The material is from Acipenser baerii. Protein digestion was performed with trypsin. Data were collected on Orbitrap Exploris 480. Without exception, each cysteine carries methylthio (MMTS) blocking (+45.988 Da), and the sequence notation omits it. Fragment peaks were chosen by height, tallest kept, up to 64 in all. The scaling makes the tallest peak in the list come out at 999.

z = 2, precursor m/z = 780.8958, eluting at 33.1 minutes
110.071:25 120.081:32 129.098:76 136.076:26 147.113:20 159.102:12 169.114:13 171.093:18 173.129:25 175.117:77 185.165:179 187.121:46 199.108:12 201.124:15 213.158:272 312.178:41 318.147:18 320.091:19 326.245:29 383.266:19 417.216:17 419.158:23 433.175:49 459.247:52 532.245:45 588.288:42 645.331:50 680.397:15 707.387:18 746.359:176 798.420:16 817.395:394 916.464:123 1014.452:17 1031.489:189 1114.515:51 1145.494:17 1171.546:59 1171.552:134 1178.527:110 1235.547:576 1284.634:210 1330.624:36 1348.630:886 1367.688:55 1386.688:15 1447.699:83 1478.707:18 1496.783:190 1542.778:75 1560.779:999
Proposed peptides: {"IVIGM(+15.99)DVAASEFHR": 0.99}
PTMs: oxidation on M5 | Monoisotopic mass: 1559.7766 Da | Precursor mass error: +0.3 ppm | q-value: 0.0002 | Observed mass: 1559.777 Da
Fragment annotation:
m/z 175.117: y1
m/z 312.178: y2
m/z 459.247: y3
m/z 588.288: y4
m/z 746.359: y6
m/z 817.395: y7
m/z 916.464: y8
m/z 1031.489: y9
m/z 1178.527: y10
m/z 1235.547: y11
m/z 1348.630: y12
m/z 1447.699: y13
m/z 213.158: b2
m/z 326.245: b3
m/z 383.266: b4
m/z 645.331: b6
m/z 1171.552: y11-CH4SO
m/z 1284.634: y12-CH4SO
m/z 1330.624: y12-H2O
m/z 680.397: b7-CH4SO
m/z 185.165: a2
m/z 1560.779: parent
m/z 318.147: internal-IGM(+15.99)
m/z 320.091: internal-GM(+15.99)D
m/z 417.216: internal-VIGM(+15.99)
m/z 419.158: internal-GM(+15.99)DV
m/z 433.175: internal-IGM(+15.99)D
m/z 110.071: immonium H
m/z 120.081: immonium F